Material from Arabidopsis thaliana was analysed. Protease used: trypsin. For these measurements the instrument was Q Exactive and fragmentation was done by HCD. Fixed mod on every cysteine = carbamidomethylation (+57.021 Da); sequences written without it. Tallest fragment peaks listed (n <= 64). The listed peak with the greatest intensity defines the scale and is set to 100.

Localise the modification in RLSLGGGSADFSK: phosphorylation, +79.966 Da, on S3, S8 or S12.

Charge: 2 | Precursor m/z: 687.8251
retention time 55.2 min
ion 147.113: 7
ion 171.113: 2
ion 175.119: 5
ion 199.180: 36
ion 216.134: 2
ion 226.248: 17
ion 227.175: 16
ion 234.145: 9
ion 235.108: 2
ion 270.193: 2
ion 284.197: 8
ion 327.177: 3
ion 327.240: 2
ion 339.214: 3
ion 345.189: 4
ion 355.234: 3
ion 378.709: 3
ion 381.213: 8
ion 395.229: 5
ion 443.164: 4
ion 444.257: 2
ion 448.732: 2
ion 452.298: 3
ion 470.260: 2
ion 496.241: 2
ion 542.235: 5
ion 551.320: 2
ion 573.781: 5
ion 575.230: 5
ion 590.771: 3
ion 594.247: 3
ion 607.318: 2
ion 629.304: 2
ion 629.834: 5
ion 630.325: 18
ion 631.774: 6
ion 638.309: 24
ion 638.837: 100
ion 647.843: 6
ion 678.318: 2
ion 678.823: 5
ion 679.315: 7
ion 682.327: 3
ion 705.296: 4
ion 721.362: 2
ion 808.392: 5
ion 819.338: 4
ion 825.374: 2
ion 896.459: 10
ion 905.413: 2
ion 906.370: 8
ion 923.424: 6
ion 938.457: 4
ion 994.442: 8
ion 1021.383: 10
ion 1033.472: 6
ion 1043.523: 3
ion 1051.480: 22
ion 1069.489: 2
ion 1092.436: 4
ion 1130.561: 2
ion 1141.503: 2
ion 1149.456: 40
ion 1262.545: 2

Ion(s) y9 at 825.374 and y10 at 938.457: match for S3, no match for S8. Take y2 at 234.145, y3 at 381.213 and b10 at 994.442: this evidence fits S3 and not S12. Site: S3. Peptide: RLS[+79.9663]LGGGSADFSK.

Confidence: confident
Fragment ions: [(638.837, "precursor-H3PO4++"), (896.459, "b10-H3PO4"), (234.145, "y2"), (381.213, "y3"), (994.442, "b10"), (147.113, "y1"), (679.315, "precursor-NH3++"), (678.823, "precursor-H2O++"), (938.457, "y10"), (1043.523, "b11-H3PO4"), (339.214, "b3-H3PO4"), (452.298, "b4-H3PO4"), (825.374, "y9"), (216.134, "y2-H2O"), (1130.561, "b12-H3PO4"), (270.193, "b2"), (496.241, "y4"), (448.732, "b10-H3PO4++"), (1141.503, "b11")]